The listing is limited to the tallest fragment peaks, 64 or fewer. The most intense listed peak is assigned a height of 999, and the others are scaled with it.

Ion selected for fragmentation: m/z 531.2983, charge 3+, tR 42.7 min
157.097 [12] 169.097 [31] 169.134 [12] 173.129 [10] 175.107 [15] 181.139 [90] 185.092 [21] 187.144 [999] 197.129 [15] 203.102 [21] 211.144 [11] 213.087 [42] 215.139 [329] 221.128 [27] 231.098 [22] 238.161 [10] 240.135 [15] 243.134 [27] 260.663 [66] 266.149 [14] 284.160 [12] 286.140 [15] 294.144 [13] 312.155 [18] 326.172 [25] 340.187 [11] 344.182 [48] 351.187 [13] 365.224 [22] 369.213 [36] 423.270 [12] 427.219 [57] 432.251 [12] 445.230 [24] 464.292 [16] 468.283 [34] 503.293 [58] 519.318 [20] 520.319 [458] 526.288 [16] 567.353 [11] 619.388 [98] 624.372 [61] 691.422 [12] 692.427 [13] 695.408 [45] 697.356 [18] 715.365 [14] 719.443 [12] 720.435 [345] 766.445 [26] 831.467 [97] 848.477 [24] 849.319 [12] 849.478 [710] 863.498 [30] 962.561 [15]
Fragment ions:
y1 181.139
y3 365.224
b2 203.102
b2-H2O 185.092
y4 464.292
b3-H2O 286.140
a2 175.107
b8-H2O 715.365
y7 691.422
Candidate: TTTLSGTAPAAGVVPSR[+6.0201]
Assignment confidence: 0.35
Observed mass: 1590.873 Da

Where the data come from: Taxon: Homo sapiens. Digest: trypsin. Measured on Q Exactive Plus (HCD).